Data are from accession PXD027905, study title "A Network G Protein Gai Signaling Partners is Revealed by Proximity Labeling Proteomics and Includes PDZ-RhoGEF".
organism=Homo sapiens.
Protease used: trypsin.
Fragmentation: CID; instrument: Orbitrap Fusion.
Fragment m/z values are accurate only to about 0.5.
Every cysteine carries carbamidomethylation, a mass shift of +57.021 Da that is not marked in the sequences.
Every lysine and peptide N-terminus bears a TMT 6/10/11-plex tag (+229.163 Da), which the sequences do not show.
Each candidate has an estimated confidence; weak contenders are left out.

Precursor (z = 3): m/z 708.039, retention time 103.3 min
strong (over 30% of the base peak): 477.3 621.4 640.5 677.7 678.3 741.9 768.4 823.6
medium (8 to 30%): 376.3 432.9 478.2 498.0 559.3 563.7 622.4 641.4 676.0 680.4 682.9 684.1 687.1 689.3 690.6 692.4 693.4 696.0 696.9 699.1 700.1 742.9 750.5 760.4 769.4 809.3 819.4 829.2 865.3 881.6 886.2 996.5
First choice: HVHNFMMDIQYTK [99%]
Modified residues: only the fixed ones
Share of listed intensity explained: 61%
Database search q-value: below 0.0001
Protein match: Intermediate conductance calcium-activated potassium channel protein 4 (KCNN4, O15554)
Neutral mass: 2121.095 Da
Order taken from the database: H1-V2, N4-F5
Marked peaks: 621.4 b8++ | 741.9 b10++ | 677.7 b9++ | 640.5 y3 | 823.6 b11++ | 477.3 y2 | 768.4 y4 | 376.3 y1 | 641.4 y3 isotope | 760.4 y10++ | 769.4 y4 isotope | 478.2 y2 isotope | 829.2 y11++ | 432.9 b5++ | 881.6 y5 | 750.5 y4-H2O | 996.5 y6